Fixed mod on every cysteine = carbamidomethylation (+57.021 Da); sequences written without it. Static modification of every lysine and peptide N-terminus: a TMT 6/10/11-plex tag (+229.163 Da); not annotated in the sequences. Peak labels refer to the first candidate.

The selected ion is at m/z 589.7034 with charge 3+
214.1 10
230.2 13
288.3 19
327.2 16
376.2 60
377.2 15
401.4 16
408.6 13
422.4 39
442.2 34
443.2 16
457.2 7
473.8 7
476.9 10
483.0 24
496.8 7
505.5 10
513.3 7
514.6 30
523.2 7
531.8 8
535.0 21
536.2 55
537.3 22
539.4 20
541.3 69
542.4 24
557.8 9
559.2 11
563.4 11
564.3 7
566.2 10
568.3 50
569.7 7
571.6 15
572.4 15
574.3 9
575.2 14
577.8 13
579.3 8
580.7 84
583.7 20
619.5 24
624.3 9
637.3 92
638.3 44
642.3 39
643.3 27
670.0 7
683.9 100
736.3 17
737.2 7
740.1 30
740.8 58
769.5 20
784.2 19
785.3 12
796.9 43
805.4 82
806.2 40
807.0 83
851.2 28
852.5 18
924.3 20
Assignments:
683.9,b9++
740.8,y11++ or b10++
796.9,b11++
422.4,b4++
514.6,b6++
619.5,b8++
924.3,y8
583.7,p-H2O+++
288.3,y2
401.4,y3
513.3,y4-NH3
Interpretation: GAQKPSPLELIR (0.95)
Modifications: only the fixed ones
Error: +3.6 ppm
Matched intensity: 22%
Cleavages seen: 6 of 11
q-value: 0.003
Protein: Putative monooxygenase p33MONOX (KIAA1191, Q96A73)
Protein's organism: Homo sapiens
Order taken from the database: G1-K4, P5-S6, P7-L8

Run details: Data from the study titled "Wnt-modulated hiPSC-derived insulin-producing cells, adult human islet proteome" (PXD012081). The biological source of the sample is Homo sapiens. Digestion was done with trypsin. Spectra were acquired by CID fragmentation; the instrument was Orbitrap Fusion. Fragment tolerance: 0.5 m/z.